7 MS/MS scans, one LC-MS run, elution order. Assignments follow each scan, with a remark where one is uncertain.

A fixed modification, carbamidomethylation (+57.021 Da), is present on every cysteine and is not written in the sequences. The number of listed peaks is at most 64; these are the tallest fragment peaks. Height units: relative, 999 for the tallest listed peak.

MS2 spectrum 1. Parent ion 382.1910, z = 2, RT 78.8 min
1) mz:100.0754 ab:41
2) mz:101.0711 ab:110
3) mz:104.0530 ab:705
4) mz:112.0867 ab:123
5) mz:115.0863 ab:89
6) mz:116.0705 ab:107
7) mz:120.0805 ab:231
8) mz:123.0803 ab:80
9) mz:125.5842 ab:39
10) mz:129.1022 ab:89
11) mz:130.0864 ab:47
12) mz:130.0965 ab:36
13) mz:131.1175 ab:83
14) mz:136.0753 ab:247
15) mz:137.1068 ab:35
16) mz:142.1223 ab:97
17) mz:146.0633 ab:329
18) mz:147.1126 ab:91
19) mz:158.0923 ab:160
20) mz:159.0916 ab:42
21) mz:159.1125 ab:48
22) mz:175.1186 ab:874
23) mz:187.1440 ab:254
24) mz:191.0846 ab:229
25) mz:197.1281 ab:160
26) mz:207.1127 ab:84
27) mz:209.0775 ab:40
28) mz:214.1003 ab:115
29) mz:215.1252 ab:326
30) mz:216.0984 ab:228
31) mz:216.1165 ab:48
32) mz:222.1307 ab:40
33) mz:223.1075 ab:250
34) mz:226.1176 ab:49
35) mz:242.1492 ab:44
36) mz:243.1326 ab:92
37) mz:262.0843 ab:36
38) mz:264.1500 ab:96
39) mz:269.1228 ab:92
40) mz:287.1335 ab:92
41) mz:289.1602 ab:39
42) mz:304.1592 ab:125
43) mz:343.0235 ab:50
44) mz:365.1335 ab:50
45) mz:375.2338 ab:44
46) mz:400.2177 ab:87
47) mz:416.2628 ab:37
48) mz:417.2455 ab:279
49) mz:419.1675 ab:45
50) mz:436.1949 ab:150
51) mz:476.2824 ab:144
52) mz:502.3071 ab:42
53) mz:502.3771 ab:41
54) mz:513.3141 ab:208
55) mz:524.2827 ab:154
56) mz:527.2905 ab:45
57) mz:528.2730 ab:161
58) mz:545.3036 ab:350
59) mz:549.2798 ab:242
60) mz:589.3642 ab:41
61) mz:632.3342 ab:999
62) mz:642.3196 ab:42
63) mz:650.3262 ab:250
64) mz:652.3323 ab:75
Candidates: {"M[Oxidation]AEAGLR": "98%"}
Share of listed intensity explained: 30%
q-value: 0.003
Fragment annotation:
1) mz:100.0754 ab:41 none
2) mz:101.0711 ab:110 none
3) mz:104.0530 ab:705 immonium M
4) mz:112.0867 ab:123 immonium R-NH3
5) mz:115.0863 ab:89 none
6) mz:116.0705 ab:107 none
7) mz:120.0805 ab:231 none
8) mz:123.0803 ab:80 none
9) mz:125.5842 ab:39 none
10) mz:129.1022 ab:89 none
11) mz:130.0864 ab:47 none
12) mz:130.0965 ab:36 none
13) mz:131.1175 ab:83 none
14) mz:136.0753 ab:247 none
15) mz:137.1068 ab:35 none
16) mz:142.1223 ab:97 none
17) mz:146.0633 ab:329 none
18) mz:147.1126 ab:91 none
19) mz:158.0923 ab:160 y1-NH3+
20) mz:159.0916 ab:42 none
21) mz:159.1125 ab:48 none
22) mz:175.1186 ab:874 y1+
23) mz:187.1440 ab:254 none
24) mz:191.0846 ab:229 a2+
25) mz:197.1281 ab:160 none
26) mz:207.1127 ab:84 none
27) mz:209.0775 ab:40 none
28) mz:214.1003 ab:115 none
29) mz:215.1252 ab:326 none
30) mz:216.0984 ab:228 none
31) mz:216.1165 ab:48 none
32) mz:222.1307 ab:40 none
33) mz:223.1075 ab:250 none
34) mz:226.1176 ab:49 none
35) mz:242.1492 ab:44 int AGL
36) mz:243.1326 ab:92 none
37) mz:262.0843 ab:36 none
38) mz:264.1500 ab:96 y5-H2O++
39) mz:269.1228 ab:92 none
40) mz:287.1335 ab:92 none
41) mz:289.1602 ab:39 none
42) mz:304.1592 ab:125 none
43) mz:343.0235 ab:50 none
44) mz:365.1335 ab:50 none
45) mz:375.2338 ab:44 none
46) mz:400.2177 ab:87 none
47) mz:416.2628 ab:37 y4+
48) mz:417.2455 ab:279 none
49) mz:419.1675 ab:45 b4+
50) mz:436.1949 ab:150 none
51) mz:476.2824 ab:144 none
52) mz:502.3071 ab:42 none
53) mz:502.3771 ab:41 none
54) mz:513.3141 ab:208 none
55) mz:524.2827 ab:154 none
56) mz:527.2905 ab:45 y5-H2O+
57) mz:528.2730 ab:161 y5-NH3+
58) mz:545.3036 ab:350 y5+
59) mz:549.2798 ab:242 none
60) mz:589.3642 ab:41 none
61) mz:632.3342 ab:999 none
62) mz:642.3196 ab:42 none
63) mz:650.3262 ab:250 none
64) mz:652.3323 ab:75 none

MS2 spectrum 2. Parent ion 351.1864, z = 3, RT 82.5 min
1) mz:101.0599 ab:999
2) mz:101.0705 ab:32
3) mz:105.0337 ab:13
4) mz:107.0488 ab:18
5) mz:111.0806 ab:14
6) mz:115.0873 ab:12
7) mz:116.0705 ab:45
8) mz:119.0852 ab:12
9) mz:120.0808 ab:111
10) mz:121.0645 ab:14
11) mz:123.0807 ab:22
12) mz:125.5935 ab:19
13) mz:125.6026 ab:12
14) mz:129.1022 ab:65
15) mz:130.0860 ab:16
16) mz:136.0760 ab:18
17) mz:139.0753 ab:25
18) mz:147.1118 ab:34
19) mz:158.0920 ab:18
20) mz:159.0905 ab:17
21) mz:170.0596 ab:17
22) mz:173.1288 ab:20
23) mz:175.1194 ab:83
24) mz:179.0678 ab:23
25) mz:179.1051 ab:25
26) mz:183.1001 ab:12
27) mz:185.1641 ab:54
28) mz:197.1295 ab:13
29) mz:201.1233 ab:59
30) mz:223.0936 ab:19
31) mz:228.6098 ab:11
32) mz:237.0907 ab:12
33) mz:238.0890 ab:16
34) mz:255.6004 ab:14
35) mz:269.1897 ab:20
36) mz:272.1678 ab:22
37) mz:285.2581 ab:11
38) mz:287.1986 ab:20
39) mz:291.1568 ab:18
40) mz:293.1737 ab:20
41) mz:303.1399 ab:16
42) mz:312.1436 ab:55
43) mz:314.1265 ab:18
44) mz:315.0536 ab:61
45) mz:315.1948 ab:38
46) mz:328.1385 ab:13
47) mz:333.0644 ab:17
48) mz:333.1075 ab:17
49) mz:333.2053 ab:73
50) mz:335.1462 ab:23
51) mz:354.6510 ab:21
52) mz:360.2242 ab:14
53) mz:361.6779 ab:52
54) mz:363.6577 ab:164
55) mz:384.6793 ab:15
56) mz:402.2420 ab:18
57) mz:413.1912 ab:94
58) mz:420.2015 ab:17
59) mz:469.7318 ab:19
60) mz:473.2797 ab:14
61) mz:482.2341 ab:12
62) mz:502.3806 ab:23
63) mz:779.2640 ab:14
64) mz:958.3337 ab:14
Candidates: {"IVLAGDAAVGK, carrying a calcium ion in place of two protons (+37.947 Da) at an undetermined site": "40%"}
Fragment annotation:
1) mz:101.0599 ab:999 none
2) mz:101.0705 ab:32 none
3) mz:105.0337 ab:13 none
4) mz:107.0488 ab:18 none
5) mz:111.0806 ab:14 none
6) mz:115.0873 ab:12 none
7) mz:116.0705 ab:45 none
8) mz:119.0852 ab:12 none
9) mz:120.0808 ab:111 none
10) mz:121.0645 ab:14 none
11) mz:123.0807 ab:22 none
12) mz:125.5935 ab:19 none
13) mz:125.6026 ab:12 none
14) mz:129.1022 ab:65 y1-H2O+
15) mz:130.0860 ab:16 y1-NH3+
16) mz:136.0760 ab:18 none
17) mz:139.0753 ab:25 none
18) mz:147.1118 ab:34 y1+
19) mz:158.0920 ab:18 none
20) mz:159.0905 ab:17 none
21) mz:170.0596 ab:17 none
22) mz:173.1288 ab:20 none
23) mz:175.1194 ab:83 none
24) mz:179.0678 ab:23 none
25) mz:179.1051 ab:25 none
26) mz:183.1001 ab:12 none
27) mz:185.1641 ab:54 a2+
28) mz:197.1295 ab:13 none
29) mz:201.1233 ab:59 none
30) mz:223.0936 ab:19 none
31) mz:228.6098 ab:11 none
32) mz:237.0907 ab:12 none
33) mz:238.0890 ab:16 none
34) mz:255.6004 ab:14 none
35) mz:269.1897 ab:20 none
36) mz:272.1678 ab:22 none
37) mz:285.2581 ab:11 none
38) mz:287.1986 ab:20 none
39) mz:291.1568 ab:18 none
40) mz:293.1737 ab:20 none
41) mz:303.1399 ab:16 none
42) mz:312.1436 ab:55 none
43) mz:314.1265 ab:18 none
44) mz:315.0536 ab:61 none
45) mz:315.1948 ab:38 none
46) mz:328.1385 ab:13 y7++
47) mz:333.0644 ab:17 none
48) mz:333.1075 ab:17 none
49) mz:333.2053 ab:73 none
50) mz:335.1462 ab:23 none
51) mz:354.6510 ab:21 y8-H2O++
52) mz:360.2242 ab:14 none
53) mz:361.6779 ab:52 none
54) mz:363.6577 ab:164 y8++
55) mz:384.6793 ab:15 none
56) mz:402.2420 ab:18 none
57) mz:413.1912 ab:94 none
58) mz:420.2015 ab:17 y9++
59) mz:469.7318 ab:19 y10++
60) mz:473.2797 ab:14 none
61) mz:482.2341 ab:12 none
62) mz:502.3806 ab:23 none
63) mz:779.2640 ab:14 none
64) mz:958.3337 ab:14 none

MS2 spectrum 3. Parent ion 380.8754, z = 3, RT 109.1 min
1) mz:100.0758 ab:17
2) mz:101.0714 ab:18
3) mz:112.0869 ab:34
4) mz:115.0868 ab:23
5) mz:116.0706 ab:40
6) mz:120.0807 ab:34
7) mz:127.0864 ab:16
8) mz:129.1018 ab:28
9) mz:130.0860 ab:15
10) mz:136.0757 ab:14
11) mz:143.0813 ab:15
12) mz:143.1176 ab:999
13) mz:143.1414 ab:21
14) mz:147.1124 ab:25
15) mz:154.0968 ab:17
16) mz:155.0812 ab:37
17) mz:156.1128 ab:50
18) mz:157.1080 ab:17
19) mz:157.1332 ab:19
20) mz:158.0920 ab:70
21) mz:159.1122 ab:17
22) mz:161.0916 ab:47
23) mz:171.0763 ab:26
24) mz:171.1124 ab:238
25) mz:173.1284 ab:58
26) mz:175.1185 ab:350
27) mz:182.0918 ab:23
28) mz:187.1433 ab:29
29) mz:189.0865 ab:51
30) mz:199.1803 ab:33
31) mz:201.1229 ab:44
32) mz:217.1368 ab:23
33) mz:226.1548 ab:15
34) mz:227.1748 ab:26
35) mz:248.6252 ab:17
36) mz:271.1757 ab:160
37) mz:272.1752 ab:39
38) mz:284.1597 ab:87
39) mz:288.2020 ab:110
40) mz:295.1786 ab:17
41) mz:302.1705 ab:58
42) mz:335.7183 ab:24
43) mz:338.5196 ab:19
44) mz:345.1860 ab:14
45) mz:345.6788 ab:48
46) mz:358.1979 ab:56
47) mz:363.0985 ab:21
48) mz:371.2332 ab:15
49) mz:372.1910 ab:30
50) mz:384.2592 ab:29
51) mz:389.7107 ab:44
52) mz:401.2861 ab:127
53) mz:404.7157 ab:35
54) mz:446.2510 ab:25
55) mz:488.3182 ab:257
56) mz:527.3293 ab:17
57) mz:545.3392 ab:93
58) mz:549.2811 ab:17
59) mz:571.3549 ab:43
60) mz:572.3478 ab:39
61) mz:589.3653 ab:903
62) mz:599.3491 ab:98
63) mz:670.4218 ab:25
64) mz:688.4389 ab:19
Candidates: unassigned

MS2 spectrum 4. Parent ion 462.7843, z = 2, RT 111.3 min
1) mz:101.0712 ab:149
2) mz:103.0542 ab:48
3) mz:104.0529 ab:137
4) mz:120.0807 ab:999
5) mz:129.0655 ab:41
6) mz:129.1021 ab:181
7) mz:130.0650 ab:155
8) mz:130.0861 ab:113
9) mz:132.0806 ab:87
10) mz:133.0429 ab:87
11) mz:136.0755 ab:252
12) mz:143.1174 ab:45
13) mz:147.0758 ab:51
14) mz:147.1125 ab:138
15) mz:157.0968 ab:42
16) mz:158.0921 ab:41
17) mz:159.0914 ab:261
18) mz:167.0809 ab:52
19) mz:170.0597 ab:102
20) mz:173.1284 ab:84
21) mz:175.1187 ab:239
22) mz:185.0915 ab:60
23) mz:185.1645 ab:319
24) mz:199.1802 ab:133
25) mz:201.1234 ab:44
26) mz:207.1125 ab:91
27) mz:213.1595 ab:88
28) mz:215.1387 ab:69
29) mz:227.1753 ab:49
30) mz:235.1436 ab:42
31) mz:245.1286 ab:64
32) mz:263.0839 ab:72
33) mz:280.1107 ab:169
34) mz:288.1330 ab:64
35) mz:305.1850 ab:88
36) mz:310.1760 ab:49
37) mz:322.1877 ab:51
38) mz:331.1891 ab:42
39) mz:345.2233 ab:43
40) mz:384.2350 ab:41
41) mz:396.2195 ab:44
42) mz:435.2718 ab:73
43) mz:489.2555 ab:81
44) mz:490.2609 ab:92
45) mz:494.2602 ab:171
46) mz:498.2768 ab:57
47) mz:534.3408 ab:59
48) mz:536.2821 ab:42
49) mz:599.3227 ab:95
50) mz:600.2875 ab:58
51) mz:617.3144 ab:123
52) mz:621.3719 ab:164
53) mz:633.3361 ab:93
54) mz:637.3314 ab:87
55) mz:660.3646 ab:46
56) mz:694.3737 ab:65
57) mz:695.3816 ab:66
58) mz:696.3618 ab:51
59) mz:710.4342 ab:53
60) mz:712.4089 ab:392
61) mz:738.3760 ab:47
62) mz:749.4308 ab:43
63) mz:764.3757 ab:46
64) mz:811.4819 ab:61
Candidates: {"LVLNRNPV": "65%"}
Fragment annotation:
1) mz:101.0712 ab:149 none
2) mz:103.0542 ab:48 none
3) mz:104.0529 ab:137 none
4) mz:120.0807 ab:999 none
5) mz:129.0655 ab:41 none
6) mz:129.1021 ab:181 none
7) mz:130.0650 ab:155 none
8) mz:130.0861 ab:113 none
9) mz:132.0806 ab:87 none
10) mz:133.0429 ab:87 none
11) mz:136.0755 ab:252 none
12) mz:143.1174 ab:45 none
13) mz:147.0758 ab:51 none
14) mz:147.1125 ab:138 none
15) mz:157.0968 ab:42 none
16) mz:158.0921 ab:41 none
17) mz:159.0914 ab:261 none
18) mz:167.0809 ab:52 none
19) mz:170.0597 ab:102 none
20) mz:173.1284 ab:84 none
21) mz:175.1187 ab:239 none
22) mz:185.0915 ab:60 none
23) mz:185.1645 ab:319 a2+
24) mz:199.1802 ab:133 none
25) mz:201.1234 ab:44 none
26) mz:207.1125 ab:91 none
27) mz:213.1595 ab:88 b2+
28) mz:215.1387 ab:69 y2+
29) mz:227.1753 ab:49 none
30) mz:235.1436 ab:42 none
31) mz:245.1286 ab:64 none
32) mz:263.0839 ab:72 none
33) mz:280.1107 ab:169 none
34) mz:288.1330 ab:64 none
35) mz:305.1850 ab:88 none
36) mz:310.1760 ab:49 none
37) mz:322.1877 ab:51 none
38) mz:331.1891 ab:42 none
39) mz:345.2233 ab:43 none
40) mz:384.2350 ab:41 none
41) mz:396.2195 ab:44 none
42) mz:435.2718 ab:73 none
43) mz:489.2555 ab:81 none
44) mz:490.2609 ab:92 none
45) mz:494.2602 ab:171 none
46) mz:498.2768 ab:57 none
47) mz:534.3408 ab:59 none
48) mz:536.2821 ab:42 none
49) mz:599.3227 ab:95 y5+
50) mz:600.2875 ab:58 none
51) mz:617.3144 ab:123 none
52) mz:621.3719 ab:164 none
53) mz:633.3361 ab:93 none
54) mz:637.3314 ab:87 none
55) mz:660.3646 ab:46 none
56) mz:694.3737 ab:65 none
57) mz:695.3816 ab:66 y6-NH3+
58) mz:696.3618 ab:51 none
59) mz:710.4342 ab:53 b6+
60) mz:712.4089 ab:392 y6+
61) mz:738.3760 ab:47 none
62) mz:749.4308 ab:43 none
63) mz:764.3757 ab:46 none
64) mz:811.4819 ab:61 y7+

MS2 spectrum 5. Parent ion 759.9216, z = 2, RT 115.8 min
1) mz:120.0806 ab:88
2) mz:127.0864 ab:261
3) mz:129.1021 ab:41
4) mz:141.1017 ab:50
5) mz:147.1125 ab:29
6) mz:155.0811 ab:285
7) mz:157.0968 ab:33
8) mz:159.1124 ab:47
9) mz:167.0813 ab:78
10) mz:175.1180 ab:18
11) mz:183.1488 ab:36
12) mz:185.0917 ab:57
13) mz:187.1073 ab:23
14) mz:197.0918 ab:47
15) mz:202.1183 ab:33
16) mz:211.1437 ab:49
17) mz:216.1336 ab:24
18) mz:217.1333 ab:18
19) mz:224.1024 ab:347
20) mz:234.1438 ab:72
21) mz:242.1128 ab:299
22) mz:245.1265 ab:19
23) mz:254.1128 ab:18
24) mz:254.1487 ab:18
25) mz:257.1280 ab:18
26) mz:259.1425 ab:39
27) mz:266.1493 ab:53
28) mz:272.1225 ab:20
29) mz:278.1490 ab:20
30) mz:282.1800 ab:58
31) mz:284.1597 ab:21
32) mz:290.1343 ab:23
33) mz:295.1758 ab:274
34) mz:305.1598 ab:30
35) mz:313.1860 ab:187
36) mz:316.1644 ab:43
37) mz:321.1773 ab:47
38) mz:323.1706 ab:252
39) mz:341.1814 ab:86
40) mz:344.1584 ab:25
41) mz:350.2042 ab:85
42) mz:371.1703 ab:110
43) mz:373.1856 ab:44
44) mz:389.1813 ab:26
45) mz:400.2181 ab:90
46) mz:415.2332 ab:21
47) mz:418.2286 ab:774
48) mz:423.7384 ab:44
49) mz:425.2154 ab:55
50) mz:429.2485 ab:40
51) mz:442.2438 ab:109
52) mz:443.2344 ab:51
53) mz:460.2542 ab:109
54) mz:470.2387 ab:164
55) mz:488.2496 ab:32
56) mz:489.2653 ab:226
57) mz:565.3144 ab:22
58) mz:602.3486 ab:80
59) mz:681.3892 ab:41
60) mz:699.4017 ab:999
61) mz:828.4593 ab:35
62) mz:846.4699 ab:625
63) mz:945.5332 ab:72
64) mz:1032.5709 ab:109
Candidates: {"FGPLASVKIM[Oxidation]WPR picked at isotope +1": "30%"}
Fragment annotation:
1) mz:120.0806 ab:88 immonium F
2) mz:127.0864 ab:261 none
3) mz:129.1021 ab:41 none
4) mz:141.1017 ab:50 none
5) mz:147.1125 ab:29 none
6) mz:155.0811 ab:285 none
7) mz:157.0968 ab:33 none
8) mz:159.1124 ab:47 none
9) mz:167.0813 ab:78 none
10) mz:175.1180 ab:18 y1+
11) mz:183.1488 ab:36 none
12) mz:185.0917 ab:57 none
13) mz:187.1073 ab:23 none
14) mz:197.0918 ab:47 none
15) mz:202.1183 ab:33 none
16) mz:211.1437 ab:49 none
17) mz:216.1336 ab:24 none
18) mz:217.1333 ab:18 none
19) mz:224.1024 ab:347 none
20) mz:234.1438 ab:72 none
21) mz:242.1128 ab:299 none
22) mz:245.1265 ab:19 none
23) mz:254.1128 ab:18 none
24) mz:254.1487 ab:18 none
25) mz:257.1280 ab:18 none
26) mz:259.1425 ab:39 none
27) mz:266.1493 ab:53 none
28) mz:272.1225 ab:20 none
29) mz:278.1490 ab:20 none
30) mz:282.1800 ab:58 none
31) mz:284.1597 ab:21 none
32) mz:290.1343 ab:23 none
33) mz:295.1758 ab:274 none
34) mz:305.1598 ab:30 none
35) mz:313.1860 ab:187 none
36) mz:316.1644 ab:43 none
37) mz:321.1773 ab:47 none
38) mz:323.1706 ab:252 none
39) mz:341.1814 ab:86 none
40) mz:344.1584 ab:25 none
41) mz:350.2042 ab:85 none
42) mz:371.1703 ab:110 none
43) mz:373.1856 ab:44 none
44) mz:389.1813 ab:26 none
45) mz:400.2181 ab:90 none
46) mz:415.2332 ab:21 b4+
47) mz:418.2286 ab:774 none
48) mz:423.7384 ab:44 y6++
49) mz:425.2154 ab:55 none
50) mz:429.2485 ab:40 none
51) mz:442.2438 ab:109 none
52) mz:443.2344 ab:51 none
53) mz:460.2542 ab:109 none
54) mz:470.2387 ab:164 none
55) mz:488.2496 ab:32 none
56) mz:489.2653 ab:226 none
57) mz:565.3144 ab:22 none
58) mz:602.3486 ab:80 none
59) mz:681.3892 ab:41 none
60) mz:699.4017 ab:999 none
61) mz:828.4593 ab:35 none
62) mz:846.4699 ab:625 y6+
63) mz:945.5332 ab:72 y7+
64) mz:1032.5709 ab:109 y8+

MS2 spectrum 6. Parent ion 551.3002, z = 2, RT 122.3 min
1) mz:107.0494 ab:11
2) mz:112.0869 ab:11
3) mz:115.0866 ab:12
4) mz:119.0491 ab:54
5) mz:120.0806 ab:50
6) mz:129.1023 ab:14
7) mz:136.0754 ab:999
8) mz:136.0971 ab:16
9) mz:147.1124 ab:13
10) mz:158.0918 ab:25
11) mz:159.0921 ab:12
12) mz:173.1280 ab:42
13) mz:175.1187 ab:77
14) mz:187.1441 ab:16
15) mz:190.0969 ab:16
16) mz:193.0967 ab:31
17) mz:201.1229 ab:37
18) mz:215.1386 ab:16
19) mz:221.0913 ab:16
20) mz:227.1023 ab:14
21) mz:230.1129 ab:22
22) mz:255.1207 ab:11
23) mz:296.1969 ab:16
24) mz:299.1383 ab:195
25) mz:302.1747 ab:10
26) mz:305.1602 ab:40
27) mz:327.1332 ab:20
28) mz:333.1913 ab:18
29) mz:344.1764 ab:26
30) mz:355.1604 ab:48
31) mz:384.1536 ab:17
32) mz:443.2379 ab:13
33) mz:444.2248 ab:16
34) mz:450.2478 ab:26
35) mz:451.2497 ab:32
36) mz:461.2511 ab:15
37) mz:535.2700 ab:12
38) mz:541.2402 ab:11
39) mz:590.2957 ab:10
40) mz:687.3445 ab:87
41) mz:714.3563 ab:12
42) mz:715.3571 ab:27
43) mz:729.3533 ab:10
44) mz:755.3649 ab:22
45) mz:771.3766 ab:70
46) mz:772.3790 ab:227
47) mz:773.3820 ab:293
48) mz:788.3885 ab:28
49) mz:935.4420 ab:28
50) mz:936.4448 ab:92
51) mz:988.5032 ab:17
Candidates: {"LSLTPEQWK": "90%"}
Share of listed intensity explained: 15%
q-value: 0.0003
Fragment annotation:
1) mz:107.0494 ab:11 none
2) mz:112.0869 ab:11 none
3) mz:115.0866 ab:12 none
4) mz:119.0491 ab:54 none
5) mz:120.0806 ab:50 none
6) mz:129.1023 ab:14 y1-H2O+
7) mz:136.0754 ab:999 none
8) mz:136.0971 ab:16 none
9) mz:147.1124 ab:13 y1+
10) mz:158.0918 ab:25 none
11) mz:159.0921 ab:12 immonium W
12) mz:173.1280 ab:42 a2+
13) mz:175.1187 ab:77 none
14) mz:187.1441 ab:16 none
15) mz:190.0969 ab:16 none
16) mz:193.0967 ab:31 none
17) mz:201.1229 ab:37 b2+
18) mz:215.1386 ab:16 none
19) mz:221.0913 ab:16 none
20) mz:227.1023 ab:14 none
21) mz:230.1129 ab:22 none
22) mz:255.1207 ab:11 none
23) mz:296.1969 ab:16 b3-H2O+
24) mz:299.1383 ab:195 none
25) mz:302.1747 ab:10 none
26) mz:305.1602 ab:40 none
27) mz:327.1332 ab:20 none
28) mz:333.1913 ab:18 y2+
29) mz:344.1764 ab:26 y5++
30) mz:355.1604 ab:48 none
31) mz:384.1536 ab:17 none
32) mz:443.2379 ab:13 y3-H2O+
33) mz:444.2248 ab:16 y3-NH3+
34) mz:450.2478 ab:26 none
35) mz:451.2497 ab:32 none
36) mz:461.2511 ab:15 y3+
37) mz:535.2700 ab:12 none
38) mz:541.2402 ab:11 none
39) mz:590.2957 ab:10 y4+
40) mz:687.3445 ab:87 y5+
41) mz:714.3563 ab:12 none
42) mz:715.3571 ab:27 none
43) mz:729.3533 ab:10 none
44) mz:755.3649 ab:22 none
45) mz:771.3766 ab:70 y6-NH3+
46) mz:772.3790 ab:227 none
47) mz:773.3820 ab:293 none
48) mz:788.3885 ab:28 y6+
49) mz:935.4420 ab:28 none
50) mz:936.4448 ab:92 none
51) mz:988.5032 ab:17 y8+

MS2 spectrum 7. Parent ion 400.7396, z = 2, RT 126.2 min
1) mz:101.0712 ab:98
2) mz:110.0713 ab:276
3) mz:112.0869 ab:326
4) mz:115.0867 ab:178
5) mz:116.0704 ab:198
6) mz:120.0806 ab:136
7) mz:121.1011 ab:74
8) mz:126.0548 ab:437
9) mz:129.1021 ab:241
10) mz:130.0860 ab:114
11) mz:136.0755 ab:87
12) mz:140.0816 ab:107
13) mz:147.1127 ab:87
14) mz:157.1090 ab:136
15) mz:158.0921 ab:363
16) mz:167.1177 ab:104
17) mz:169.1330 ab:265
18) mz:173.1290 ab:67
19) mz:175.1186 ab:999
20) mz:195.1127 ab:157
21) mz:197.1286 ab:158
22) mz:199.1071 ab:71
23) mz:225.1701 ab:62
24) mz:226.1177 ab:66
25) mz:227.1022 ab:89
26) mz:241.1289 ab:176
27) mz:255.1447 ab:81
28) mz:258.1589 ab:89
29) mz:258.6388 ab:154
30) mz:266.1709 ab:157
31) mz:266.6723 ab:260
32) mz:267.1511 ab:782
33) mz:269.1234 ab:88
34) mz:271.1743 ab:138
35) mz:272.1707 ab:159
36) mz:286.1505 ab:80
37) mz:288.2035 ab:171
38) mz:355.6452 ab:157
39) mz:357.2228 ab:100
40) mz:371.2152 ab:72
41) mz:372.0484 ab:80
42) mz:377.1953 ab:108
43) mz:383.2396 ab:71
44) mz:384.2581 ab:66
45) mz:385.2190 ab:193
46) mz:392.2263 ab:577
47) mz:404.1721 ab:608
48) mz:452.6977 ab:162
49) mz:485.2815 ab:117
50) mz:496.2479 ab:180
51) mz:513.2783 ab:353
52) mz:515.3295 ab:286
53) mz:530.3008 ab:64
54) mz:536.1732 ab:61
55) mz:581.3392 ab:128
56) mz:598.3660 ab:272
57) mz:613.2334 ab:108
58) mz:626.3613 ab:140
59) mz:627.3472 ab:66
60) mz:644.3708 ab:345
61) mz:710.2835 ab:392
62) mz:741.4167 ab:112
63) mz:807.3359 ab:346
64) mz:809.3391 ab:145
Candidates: {"RLDLAGR": "35%"}
Fragment annotation:
1) mz:101.0712 ab:98 none
2) mz:110.0713 ab:276 none
3) mz:112.0869 ab:326 immonium R-NH3
4) mz:115.0867 ab:178 none
5) mz:116.0704 ab:198 none
6) mz:120.0806 ab:136 none
7) mz:121.1011 ab:74 none
8) mz:126.0548 ab:437 none
9) mz:129.1021 ab:241 none
10) mz:130.0860 ab:114 none
11) mz:136.0755 ab:87 none
12) mz:140.0816 ab:107 none
13) mz:147.1127 ab:87 none
14) mz:157.1090 ab:136 y1-H2O+
15) mz:158.0921 ab:363 y1-NH3+
16) mz:167.1177 ab:104 none
17) mz:169.1330 ab:265 none
18) mz:173.1290 ab:67 none
19) mz:175.1186 ab:999 y1+
20) mz:195.1127 ab:157 none
21) mz:197.1286 ab:158 none
22) mz:199.1071 ab:71 none
23) mz:225.1701 ab:62 none
24) mz:226.1177 ab:66 none
25) mz:227.1022 ab:89 none
26) mz:241.1289 ab:176 none
27) mz:255.1447 ab:81 none
28) mz:258.1589 ab:89 none
29) mz:258.6388 ab:154 none
30) mz:266.1709 ab:157 none
31) mz:266.6723 ab:260 none
32) mz:267.1511 ab:782 none
33) mz:269.1234 ab:88 none
34) mz:271.1743 ab:138 none
35) mz:272.1707 ab:159 none
36) mz:286.1505 ab:80 y3-NH3+
37) mz:288.2035 ab:171 none
38) mz:355.6452 ab:157 none
39) mz:357.2228 ab:100 a3+
40) mz:371.2152 ab:72 none
41) mz:372.0484 ab:80 none
42) mz:377.1953 ab:108 none
43) mz:383.2396 ab:71 none
44) mz:384.2581 ab:66 none
45) mz:385.2190 ab:193 b3+
46) mz:392.2263 ab:577 p-NH3++
47) mz:404.1721 ab:608 none
48) mz:452.6977 ab:162 none
49) mz:485.2815 ab:117 none
50) mz:496.2479 ab:180 none
51) mz:513.2783 ab:353 y5-H2O+
52) mz:515.3295 ab:286 none
53) mz:530.3008 ab:64 none
54) mz:536.1732 ab:61 none
55) mz:581.3392 ab:128 none
56) mz:598.3660 ab:272 a6+
57) mz:613.2334 ab:108 none
58) mz:626.3613 ab:140 b6+
59) mz:627.3472 ab:66 y6-NH3+
60) mz:644.3708 ab:345 y6+
61) mz:710.2835 ab:392 none
62) mz:741.4167 ab:112 none
63) mz:807.3359 ab:346 none
64) mz:809.3391 ab:145 none

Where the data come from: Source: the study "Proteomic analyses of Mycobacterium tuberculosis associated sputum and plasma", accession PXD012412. Organisms in this study: Mycobacterium tuberculosis and Homo sapiens. Proteomic survey of sputum and blood plasma from people with active tuberculosis, latent tuberculosis and healthy individuals, aiming to find biomarkers that distinguish infection outcomes. Conditions of this sample: extract: FASP tryptic digest. Protease for the digest: trypsin. MS2 spectra: HCD, acquired on Q Exactive.